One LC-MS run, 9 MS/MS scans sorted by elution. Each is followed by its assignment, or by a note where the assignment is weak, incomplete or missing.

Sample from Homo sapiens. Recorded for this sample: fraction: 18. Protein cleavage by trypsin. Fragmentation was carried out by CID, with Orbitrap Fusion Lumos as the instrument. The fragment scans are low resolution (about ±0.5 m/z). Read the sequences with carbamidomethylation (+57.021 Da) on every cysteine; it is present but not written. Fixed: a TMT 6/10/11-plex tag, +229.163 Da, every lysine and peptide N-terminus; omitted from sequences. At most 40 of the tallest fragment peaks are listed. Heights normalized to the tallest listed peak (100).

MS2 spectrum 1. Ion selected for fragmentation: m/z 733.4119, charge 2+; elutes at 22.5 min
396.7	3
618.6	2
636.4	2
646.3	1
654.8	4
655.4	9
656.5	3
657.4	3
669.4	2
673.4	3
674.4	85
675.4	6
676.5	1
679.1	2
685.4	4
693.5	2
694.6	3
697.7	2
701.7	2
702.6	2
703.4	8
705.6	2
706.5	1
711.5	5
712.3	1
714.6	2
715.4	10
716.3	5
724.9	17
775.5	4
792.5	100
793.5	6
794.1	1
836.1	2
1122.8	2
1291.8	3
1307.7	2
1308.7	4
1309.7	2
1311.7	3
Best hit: NNTDPYKR (90%)
Neutral mass: 1464.809 Da
Order taken from the database: N2-D4, P5-K7
Fragment annotation: 674.4 b4; 675.4 b4 isotope; 775.5 y4-NH3; 792.5 y4; 793.5 y4 isotope; 1122.8 y7; 1291.8 b7

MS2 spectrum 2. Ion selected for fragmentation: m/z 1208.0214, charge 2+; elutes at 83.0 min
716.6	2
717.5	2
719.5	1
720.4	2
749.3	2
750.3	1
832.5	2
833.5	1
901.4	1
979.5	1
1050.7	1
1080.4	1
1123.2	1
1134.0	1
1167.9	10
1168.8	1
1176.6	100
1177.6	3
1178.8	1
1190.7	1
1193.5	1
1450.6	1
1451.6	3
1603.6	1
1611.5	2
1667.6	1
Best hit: M[Oxidation]QNWCPSWSEDETLCAR (60%)
Neutral mass: 2414.028 Da
Fragment annotation: no ion series assigned

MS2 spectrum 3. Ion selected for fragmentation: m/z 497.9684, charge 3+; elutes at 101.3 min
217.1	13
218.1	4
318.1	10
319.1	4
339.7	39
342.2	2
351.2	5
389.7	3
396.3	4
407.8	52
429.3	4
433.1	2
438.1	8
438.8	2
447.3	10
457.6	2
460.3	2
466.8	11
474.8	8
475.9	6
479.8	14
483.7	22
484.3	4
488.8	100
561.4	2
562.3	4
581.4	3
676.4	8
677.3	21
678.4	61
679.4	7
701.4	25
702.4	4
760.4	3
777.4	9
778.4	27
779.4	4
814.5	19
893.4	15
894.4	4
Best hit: MPGSVIPPPLVR (90%)
Neutral mass: 1490.883 Da
Order taken from the database: M1-G3, S4-V5, P9-R12
Fragment annotation: 339.7 y6++; 396.3 y7++; 407.8 b6++; 447.3 b7-H2O++; 484.3 y4; 488.8 y9++; 581.4 y5; 678.4 y6; 679.4 y6 isotope; 701.4 b5; 702.4 b5 isotope; 814.5 b6

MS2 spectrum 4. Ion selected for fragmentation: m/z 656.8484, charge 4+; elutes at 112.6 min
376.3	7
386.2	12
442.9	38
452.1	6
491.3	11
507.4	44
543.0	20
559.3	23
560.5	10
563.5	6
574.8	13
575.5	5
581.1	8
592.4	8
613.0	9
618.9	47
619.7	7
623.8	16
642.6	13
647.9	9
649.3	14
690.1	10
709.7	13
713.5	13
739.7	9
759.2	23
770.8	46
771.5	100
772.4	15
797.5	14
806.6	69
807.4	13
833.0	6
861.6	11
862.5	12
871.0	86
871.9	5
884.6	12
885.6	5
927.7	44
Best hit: LTDVILEADQNDSQSLELVHR (90%)
Neutral mass: 2623.364 Da
Order taken from the database: L1-D3, V4-I5, D12-S13, Q14-R21
Fragment annotation: 442.9 b6++; 491.3 y8++; 507.4 b7++ or y4-NH3; 559.3 b3; 560.5 b3 isotope; 581.1 y15+++; 592.4 y10++; 618.9 y16+++; 649.3 y11++; 713.5 y12++; 770.8 y13++; 771.5 b5; 772.4 b5 isotope; 797.5 y14-H2O++; 806.6 y14++; 871.0 y15++; 884.6 b6; 885.6 b6 isotope; 927.7 y16++

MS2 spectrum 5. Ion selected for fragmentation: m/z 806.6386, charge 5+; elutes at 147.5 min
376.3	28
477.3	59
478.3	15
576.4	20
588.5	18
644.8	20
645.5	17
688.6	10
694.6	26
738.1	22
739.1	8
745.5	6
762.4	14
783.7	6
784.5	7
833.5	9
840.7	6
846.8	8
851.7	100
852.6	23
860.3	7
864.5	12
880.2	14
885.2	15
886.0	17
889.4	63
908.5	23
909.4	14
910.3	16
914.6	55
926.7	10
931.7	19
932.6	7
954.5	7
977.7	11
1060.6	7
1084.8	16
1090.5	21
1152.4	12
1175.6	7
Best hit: TELATYPGIIVSNICPGPVQSNIVENSLAGEVTK (90%)
Neutral mass: 4028.157 Da
Order taken from the database: T1-Y6, P7-I9, I10-V11, N13-I14, P16-I23, V24-L28, G30-E31
Fragment annotation: 376.3 y1; 477.3 y2; 478.3 y2 isotope; 576.4 y3; 588.5 b9++; 688.6 y11++; 694.6 b11++; 738.1 b12++; 762.4 y5; 833.5 y6; 851.7 b14++; 908.5 b6; 909.4 b6 isotope; 931.7 b15++; 1084.8 y19++; 1175.6 b9

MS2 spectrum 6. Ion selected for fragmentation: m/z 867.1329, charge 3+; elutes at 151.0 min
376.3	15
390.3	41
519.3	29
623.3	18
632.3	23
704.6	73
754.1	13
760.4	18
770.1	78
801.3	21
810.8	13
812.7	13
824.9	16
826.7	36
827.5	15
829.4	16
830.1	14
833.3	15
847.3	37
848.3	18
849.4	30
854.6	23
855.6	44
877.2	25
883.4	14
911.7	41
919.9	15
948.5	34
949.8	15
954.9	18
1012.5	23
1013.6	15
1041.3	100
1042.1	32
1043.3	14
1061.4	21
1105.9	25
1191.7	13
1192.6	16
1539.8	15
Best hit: IDALQLEYSYLLTSQLESQR (99%)
Neutral mass: 2598.377 Da
Order taken from the database: I1-L6, Y8-L11, S18-R20
Fragment annotation: 390.3 y3; 519.3 y4; 632.3 y5; 704.6 b10-H2O++; 760.4 y6; 770.1 b11++; 826.7 b12++; 829.4 y7-H2O; 847.3 y7; 848.3 y7 isotope; 877.2 b13++; 883.4 b6; 911.7 b14-H2O++; 948.5 y8; 1012.5 b7; 1013.6 b7 isotope; 1041.3 b16++; 1061.4 y9; 1105.9 b17++

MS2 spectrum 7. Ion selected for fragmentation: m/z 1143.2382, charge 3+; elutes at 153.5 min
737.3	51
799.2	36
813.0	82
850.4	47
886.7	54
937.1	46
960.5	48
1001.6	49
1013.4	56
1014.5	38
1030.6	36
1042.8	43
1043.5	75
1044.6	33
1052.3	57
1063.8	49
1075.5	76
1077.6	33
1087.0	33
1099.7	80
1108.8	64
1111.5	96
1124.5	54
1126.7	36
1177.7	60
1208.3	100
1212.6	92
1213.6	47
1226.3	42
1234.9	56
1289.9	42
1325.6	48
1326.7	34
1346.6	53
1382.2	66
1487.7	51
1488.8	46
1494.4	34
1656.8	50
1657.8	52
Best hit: VLSTNTDDNIGGAHFTETLAQYLASEFQR (90%)
Neutral mass: 3426.693 Da
Order taken from the database: V1-D7, N9-I10, G11-A13, A20-Q21, A24-R29
Fragment annotation: 737.3 y6; 813.0 b14++; 850.4 y7; 886.7 b15++; 937.1 b16++; 960.5 b7; 1001.6 b17++; 1013.4 y8; 1014.5 y8 isotope; 1052.3 b18++; 1063.8 y19++; 1075.5 b8; 1108.8 b19++; 1208.3 b21++; 1212.6 y10; 1213.6 y10 isotope; 1234.9 y22++; 1289.9 b22++; 1325.6 y11; 1326.7 y11 isotope; 1346.6 b23++; 1487.7 b13; 1488.8 b13 isotope; 1656.8 y14; 1657.8 y14 isotope

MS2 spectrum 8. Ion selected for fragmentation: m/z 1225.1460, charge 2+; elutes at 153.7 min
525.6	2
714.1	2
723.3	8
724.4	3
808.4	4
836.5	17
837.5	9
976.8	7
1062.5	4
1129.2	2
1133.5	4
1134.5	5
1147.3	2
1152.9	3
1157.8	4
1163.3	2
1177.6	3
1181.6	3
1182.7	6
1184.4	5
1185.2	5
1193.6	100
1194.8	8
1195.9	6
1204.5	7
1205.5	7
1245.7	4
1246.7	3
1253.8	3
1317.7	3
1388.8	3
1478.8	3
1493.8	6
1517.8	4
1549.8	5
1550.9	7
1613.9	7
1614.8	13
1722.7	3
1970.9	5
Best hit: DYTNLPEAAPLLTILDM[Oxidation]SAR (90%)
Neutral mass: 2448.277 Da
Order taken from the database: D1-N4, P6-E7, P10-R20
Fragment annotation: 723.3 b4; 724.4 b4 isotope; 808.4 a5; 836.5 b5; 837.5 b5 isotope; 1062.5 b7; 1133.5 b8; 1204.5 b9; 1245.7 y11; 1246.7 y11 isotope; 1613.9 y15

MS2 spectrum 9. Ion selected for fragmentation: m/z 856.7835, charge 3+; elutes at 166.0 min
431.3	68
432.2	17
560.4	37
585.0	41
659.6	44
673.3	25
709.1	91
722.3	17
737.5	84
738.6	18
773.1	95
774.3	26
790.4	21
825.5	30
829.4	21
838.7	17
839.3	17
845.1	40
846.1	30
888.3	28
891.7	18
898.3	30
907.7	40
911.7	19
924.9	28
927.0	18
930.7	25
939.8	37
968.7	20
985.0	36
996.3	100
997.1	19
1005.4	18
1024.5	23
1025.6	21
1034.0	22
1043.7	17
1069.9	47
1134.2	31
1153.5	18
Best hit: LAIQEALSMMVGAYSTLEGAQR (90%)
Neutral mass: 2567.329 Da
Order taken from the database: L1-L7, S8-V11, Y14-S15, G19-R22
Fragment annotation: 431.3 y4; 432.2 y4 isotope; 560.4 y5; 673.3 y6; 709.1 b11++; 737.5 b12++; 773.1 b13++; 898.3 b15++; 968.7 b7; 996.3 b17-H2O++; 1005.4 b17++; 1024.5 y9; 1069.9 b18++